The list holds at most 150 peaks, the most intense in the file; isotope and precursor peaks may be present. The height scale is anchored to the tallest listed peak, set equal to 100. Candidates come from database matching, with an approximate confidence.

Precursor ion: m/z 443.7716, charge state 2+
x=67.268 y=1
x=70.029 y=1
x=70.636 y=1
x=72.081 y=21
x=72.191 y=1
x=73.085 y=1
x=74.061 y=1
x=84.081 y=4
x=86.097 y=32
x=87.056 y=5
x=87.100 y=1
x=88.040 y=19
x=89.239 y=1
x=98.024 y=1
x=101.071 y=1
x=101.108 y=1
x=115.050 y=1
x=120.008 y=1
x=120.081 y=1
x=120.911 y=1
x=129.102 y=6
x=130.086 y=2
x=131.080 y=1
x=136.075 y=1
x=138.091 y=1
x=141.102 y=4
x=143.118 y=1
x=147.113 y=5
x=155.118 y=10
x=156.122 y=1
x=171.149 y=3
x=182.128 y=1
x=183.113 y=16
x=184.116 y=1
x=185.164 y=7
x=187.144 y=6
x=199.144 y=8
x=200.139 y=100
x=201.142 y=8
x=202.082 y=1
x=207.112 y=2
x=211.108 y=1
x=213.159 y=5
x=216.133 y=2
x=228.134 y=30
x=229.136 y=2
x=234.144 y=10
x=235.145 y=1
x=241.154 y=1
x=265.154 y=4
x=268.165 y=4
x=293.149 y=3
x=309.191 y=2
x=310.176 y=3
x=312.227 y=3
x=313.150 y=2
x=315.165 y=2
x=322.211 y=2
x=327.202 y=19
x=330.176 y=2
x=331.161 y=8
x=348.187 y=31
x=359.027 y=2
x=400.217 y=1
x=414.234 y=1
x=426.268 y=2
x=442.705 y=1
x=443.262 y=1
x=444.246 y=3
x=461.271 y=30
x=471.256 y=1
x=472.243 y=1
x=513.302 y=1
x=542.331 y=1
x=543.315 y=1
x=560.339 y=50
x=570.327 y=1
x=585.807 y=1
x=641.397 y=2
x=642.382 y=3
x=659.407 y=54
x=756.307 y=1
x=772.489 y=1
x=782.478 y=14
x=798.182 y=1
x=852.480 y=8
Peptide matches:
  NLVVINSK (high)
Modifications: none
Mass error: +0.3 ppm
Explained intensity: 80%
Backbone bonds with an ion: 7 of 7
Measured neutral mass: 885.529 Da
Residues whose order the peaks leave open: none
Peak identities: 200.14 a2+, 659.41 y6+, 560.34 y5+, 86.10 L/I immonium, 348.19 y3+, 228.13 b2+, 461.27 y4+, 72.08 V immonium, 327.20 b3+, 234.14 y2+, 199.14 int. VV, 201.14 a2+ iso1, 331.16 y3-NH3+, 185.16 int. LV-CO, 129.10 y1-H2O+, 147.11 y1+, 87.06 a1+, 213.16 int. LV, 84.08 K-NH3 immonium, 312.23 int. LVV, 171.15 int. VV-CO, 642.38 y6-NH3+, 310.18 b3-NH3+, 216.13 y2-H2O+, 315.17 int. INS, 229.14 b2+ iso1, 309.19 b3-H2O+, 330.18 y3-H2O+, 641.40 y6-H2O+, 426.27 b4+, 130.09 y1-NH3+, 414.23 int. VINS, 202.08 int. NS, 211.11 b2-NH3+, 235.15 y2+ iso1, 772.49 y7+, 443.26 y4-H2O+, 543.32 y5-NH3+, 87.10 L/I immonium iso1, 542.33 y5-H2O+, 73.09 V immonium iso1, 101.11 K immonium

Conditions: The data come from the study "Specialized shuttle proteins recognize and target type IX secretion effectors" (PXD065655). Species sampled: Flavobacterium johnsoniae. Experimental condition: strain: CJ1827 (streptomycin-resistant derivative of ATCC 17061); material: cell lysate; medium: Casitone Yeast Extract (CYE); extract: anti-GFP co-immunoprecipitation after DSSO cross-linking. Digestion of the proteins employed trypsin. Instrument: Q Exactive Plus. The peak lists were processed by MaxQuant, which moves fragments of known charge to their 1+ m/z.